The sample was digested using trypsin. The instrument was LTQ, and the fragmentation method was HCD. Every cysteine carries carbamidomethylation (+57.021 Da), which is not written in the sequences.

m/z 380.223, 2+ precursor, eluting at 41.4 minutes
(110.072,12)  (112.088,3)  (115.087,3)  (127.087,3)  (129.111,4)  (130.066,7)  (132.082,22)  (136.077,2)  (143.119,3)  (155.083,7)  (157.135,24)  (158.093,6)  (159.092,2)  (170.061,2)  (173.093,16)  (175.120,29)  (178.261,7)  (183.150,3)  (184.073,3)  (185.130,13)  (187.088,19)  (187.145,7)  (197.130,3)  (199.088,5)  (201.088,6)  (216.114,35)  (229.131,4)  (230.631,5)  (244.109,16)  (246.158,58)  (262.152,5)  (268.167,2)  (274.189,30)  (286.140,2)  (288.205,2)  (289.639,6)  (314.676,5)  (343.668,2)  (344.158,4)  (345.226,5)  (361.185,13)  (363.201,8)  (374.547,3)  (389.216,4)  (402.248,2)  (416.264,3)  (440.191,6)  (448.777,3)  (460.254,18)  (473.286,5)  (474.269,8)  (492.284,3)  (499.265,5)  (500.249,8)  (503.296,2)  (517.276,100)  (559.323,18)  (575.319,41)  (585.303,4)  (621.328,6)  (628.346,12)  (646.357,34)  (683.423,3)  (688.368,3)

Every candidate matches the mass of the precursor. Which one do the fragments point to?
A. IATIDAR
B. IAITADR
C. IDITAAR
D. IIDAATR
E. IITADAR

The answer is A.

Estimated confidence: almost certain, 99%
Annotated peaks: 112.09 [imm R-NH3], 157.14 [a2], 158.09 [y1-NH3], 175.12 [y1], 185.13 [b2], 229.13 [y2-NH3], 246.16 [y2], 268.17 [b3-H2O], 314.68 [y6-H2O 2+], 344.16 [y3-NH3], 361.19 [y3], 474.27 [y4], 575.32 [y5], 628.35 [y6-H2O], 646.36 [y6]